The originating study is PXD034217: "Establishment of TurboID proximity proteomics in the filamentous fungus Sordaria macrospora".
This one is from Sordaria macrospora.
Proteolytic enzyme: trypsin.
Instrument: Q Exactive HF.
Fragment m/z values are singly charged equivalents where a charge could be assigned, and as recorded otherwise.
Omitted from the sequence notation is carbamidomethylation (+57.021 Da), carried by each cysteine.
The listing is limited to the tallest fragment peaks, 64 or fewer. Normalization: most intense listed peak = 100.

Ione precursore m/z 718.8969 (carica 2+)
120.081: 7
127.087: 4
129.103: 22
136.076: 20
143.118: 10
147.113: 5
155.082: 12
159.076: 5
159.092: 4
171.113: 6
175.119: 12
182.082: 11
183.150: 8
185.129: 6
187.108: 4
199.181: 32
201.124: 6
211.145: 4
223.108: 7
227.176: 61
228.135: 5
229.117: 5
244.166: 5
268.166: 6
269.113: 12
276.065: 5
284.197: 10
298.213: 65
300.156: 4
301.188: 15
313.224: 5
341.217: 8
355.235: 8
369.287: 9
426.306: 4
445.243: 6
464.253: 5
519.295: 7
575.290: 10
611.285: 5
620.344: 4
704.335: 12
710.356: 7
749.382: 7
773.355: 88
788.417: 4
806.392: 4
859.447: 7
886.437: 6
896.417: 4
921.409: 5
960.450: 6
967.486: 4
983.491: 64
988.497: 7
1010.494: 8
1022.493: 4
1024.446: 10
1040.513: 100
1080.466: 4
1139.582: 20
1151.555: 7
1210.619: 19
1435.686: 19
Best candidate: LLAVGPLS(-h2o)ENTGQR - 85%
Theoretical neutral mass: 1435.7783 Da
Error: +0.6 ppm
Share of listed intensity explained: 67%
Bond coverage: 9 of 13
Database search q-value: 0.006
Order taken from the database: N10-Q13
Matched peaks: int. GP-CO (127.087) | int. AV-CO (143.118) | int. GP (155.082) | int. TG (159.076) | int. AV (171.113) | y1 (175.119) | int. PL-CO (183.150) | int. LA (185.129) | a2 (199.181) | int. PL (211.145) | b2 (227.176) | int. AVG (228.135) | int. GPL (268.166) | int. LAV (284.197) | b3 (298.213) | int. LAVG (341.217) | y5 (575.290) | y6 (704.335) | y7 (773.355) | y8 (886.437) | y9 (983.491) | y10 (1040.513) | y11 (1139.582) | y12 (1210.619)